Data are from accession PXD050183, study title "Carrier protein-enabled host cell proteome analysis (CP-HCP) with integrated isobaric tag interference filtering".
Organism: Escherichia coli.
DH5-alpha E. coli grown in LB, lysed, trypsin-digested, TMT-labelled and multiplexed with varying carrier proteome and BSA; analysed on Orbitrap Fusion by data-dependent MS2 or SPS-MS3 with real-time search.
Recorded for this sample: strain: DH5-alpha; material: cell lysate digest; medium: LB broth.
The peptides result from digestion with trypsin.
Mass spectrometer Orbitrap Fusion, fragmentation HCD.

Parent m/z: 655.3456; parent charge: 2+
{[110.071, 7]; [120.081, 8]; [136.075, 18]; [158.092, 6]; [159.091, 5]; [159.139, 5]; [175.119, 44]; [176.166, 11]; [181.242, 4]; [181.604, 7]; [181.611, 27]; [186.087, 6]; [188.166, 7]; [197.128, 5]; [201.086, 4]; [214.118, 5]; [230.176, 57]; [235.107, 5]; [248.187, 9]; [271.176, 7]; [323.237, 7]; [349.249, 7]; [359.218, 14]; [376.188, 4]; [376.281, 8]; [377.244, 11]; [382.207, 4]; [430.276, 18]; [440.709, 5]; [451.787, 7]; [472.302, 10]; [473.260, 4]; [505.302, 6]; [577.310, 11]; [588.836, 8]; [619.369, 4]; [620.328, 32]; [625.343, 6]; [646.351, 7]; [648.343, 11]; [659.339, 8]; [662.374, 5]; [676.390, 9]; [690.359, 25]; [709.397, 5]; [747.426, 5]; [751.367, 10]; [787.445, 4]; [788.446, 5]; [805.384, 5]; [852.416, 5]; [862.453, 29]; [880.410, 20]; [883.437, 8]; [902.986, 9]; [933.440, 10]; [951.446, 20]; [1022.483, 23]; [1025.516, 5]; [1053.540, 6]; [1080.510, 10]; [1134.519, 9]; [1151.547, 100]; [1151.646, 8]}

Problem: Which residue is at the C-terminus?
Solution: Arginine [R].

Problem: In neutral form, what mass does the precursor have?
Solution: Neutral mass: 1308.677 Da; formula: (m/z − 1.00728) × 2.

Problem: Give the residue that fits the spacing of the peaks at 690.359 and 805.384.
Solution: That is a gap of 115.025, so it matches aspartate (D) (residue mass 115.027).

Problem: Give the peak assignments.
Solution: 120.081 [imm. F], 158.092 [y1-NH3], 175.119 [y1], 271.176 [y2-NH3], 349.249 [a1], 377.244 [b1], 430.276 [y4], 505.302 [b2], 620.328 [b3], 690.359 [y6], 751.367 [b4], 805.384 [y7], 852.416 [a5], 880.410 [b5], 933.440 [y8], 951.446 [b6], 1022.483 [b7]

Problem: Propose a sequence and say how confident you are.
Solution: (tmt)-FQDMEAALR
How sure: 99%

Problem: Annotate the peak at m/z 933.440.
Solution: That's y8 at m/z 933.440, in other words the last 8 residues (QDMEAALR), charge 1+.

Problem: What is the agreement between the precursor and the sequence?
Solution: Calculated m/z: 655.3422; error: +5.1 ppm.

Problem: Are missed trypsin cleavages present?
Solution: There are none.